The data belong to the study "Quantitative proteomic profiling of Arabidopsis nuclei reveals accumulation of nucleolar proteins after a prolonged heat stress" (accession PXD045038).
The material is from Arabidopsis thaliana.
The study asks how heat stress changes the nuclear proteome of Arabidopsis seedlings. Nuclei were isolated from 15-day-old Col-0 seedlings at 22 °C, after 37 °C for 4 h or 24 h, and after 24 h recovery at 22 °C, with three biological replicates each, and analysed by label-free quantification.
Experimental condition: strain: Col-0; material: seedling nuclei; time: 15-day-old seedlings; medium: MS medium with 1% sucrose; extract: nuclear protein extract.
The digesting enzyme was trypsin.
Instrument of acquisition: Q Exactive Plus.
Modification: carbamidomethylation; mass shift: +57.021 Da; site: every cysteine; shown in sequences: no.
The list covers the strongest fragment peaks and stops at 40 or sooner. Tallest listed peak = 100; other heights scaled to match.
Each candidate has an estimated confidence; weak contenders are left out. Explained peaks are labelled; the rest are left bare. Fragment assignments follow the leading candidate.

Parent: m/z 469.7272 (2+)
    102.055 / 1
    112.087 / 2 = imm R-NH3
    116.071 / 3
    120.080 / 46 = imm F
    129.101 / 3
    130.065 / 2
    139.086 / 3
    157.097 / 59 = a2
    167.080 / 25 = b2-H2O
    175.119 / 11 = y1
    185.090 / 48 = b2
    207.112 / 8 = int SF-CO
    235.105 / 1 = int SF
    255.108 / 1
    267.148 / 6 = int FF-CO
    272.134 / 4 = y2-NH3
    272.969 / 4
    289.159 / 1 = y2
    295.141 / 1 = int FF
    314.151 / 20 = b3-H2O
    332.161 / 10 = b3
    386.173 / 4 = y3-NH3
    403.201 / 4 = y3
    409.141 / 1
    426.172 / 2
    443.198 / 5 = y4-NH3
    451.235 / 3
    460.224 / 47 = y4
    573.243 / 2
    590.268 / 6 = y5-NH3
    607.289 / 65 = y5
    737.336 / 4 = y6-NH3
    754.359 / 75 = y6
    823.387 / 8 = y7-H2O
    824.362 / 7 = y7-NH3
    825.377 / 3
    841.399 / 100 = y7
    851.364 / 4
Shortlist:
  PSFFGNNR (0.99)
Mods: none; Chemical formula: C42H59N13O12; Monoisotopic mass: 937.4406 Da; Matched intensity: 95%; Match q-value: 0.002; Neutral mass: 937.440 Da; Cleavage: one end was not made by the enzyme